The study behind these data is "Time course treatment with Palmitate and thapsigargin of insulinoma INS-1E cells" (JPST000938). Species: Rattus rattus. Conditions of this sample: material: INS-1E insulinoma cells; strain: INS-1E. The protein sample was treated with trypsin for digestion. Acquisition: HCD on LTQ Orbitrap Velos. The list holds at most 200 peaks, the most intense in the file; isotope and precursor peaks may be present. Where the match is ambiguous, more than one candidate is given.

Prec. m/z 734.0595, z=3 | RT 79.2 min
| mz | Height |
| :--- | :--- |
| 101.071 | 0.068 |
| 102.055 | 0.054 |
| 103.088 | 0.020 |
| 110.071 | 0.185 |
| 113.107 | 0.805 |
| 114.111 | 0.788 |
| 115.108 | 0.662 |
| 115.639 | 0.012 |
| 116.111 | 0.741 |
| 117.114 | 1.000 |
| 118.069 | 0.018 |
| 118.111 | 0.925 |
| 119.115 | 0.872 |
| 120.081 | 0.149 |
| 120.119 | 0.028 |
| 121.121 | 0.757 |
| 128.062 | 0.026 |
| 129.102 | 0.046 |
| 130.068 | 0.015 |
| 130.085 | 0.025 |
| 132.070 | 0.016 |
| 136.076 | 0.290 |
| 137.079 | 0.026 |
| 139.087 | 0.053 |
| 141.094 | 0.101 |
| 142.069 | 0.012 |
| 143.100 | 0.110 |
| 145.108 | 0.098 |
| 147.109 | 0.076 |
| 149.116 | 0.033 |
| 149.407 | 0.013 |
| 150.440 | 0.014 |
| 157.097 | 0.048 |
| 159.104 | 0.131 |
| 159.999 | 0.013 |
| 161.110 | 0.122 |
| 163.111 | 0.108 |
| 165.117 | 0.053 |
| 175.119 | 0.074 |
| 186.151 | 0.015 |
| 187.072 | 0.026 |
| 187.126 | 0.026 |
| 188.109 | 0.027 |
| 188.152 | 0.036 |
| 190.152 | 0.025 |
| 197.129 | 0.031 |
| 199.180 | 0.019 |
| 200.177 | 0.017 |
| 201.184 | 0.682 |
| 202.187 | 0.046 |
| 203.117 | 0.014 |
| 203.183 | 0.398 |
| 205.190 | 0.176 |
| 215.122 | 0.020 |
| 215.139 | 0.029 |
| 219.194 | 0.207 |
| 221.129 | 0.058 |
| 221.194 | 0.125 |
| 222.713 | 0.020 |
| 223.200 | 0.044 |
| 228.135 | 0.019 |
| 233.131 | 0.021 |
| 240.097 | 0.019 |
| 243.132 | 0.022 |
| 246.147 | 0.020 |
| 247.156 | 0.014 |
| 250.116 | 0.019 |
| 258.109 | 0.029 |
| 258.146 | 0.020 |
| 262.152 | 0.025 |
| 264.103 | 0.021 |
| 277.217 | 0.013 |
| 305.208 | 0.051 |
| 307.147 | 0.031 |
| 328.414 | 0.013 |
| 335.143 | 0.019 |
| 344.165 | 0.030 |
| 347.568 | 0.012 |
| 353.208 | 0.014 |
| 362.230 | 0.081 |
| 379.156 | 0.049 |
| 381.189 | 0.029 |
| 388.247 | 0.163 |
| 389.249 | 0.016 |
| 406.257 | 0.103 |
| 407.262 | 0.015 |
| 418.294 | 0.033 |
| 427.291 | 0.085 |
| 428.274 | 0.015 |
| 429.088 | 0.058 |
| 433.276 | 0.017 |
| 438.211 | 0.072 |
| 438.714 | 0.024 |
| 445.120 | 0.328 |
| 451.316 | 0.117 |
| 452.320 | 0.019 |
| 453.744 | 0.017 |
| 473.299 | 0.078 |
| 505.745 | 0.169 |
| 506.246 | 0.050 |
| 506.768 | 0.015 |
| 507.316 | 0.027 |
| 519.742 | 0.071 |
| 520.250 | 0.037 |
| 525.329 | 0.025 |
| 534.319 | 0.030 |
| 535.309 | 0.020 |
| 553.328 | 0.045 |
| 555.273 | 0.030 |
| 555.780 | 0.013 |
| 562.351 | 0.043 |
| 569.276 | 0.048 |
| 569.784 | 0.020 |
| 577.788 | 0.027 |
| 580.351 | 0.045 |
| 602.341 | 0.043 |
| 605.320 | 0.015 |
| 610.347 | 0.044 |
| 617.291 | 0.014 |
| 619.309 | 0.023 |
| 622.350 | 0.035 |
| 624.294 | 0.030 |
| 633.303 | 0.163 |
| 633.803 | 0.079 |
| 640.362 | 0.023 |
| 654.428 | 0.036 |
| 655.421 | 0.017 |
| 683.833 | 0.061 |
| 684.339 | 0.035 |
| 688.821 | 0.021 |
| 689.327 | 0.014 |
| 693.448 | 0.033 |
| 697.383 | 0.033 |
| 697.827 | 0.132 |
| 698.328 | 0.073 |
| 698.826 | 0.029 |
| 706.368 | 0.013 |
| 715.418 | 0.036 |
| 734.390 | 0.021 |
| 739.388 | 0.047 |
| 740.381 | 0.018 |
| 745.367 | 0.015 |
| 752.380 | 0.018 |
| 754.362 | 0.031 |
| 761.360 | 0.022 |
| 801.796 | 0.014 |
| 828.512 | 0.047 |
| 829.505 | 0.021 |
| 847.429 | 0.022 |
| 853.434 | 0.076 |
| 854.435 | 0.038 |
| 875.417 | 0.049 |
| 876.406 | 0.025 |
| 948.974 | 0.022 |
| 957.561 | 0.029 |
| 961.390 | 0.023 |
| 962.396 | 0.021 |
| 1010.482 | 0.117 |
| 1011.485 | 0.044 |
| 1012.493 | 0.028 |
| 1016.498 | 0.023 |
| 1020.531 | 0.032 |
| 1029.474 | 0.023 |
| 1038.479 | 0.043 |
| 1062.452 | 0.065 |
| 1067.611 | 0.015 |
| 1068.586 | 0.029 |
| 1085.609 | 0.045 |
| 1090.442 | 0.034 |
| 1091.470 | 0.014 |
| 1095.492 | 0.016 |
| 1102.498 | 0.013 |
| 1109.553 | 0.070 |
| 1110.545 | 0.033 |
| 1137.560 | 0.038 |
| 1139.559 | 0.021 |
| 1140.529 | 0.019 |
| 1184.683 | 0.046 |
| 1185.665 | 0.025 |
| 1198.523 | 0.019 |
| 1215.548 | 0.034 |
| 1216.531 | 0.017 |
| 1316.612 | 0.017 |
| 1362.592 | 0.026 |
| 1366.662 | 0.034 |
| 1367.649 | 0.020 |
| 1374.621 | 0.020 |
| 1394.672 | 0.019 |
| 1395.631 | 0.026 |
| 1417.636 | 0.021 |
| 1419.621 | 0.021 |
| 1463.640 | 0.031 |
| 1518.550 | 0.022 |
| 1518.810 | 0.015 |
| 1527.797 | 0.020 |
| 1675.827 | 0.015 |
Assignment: no confident match
Precursor neutral mass: 2199.157 Da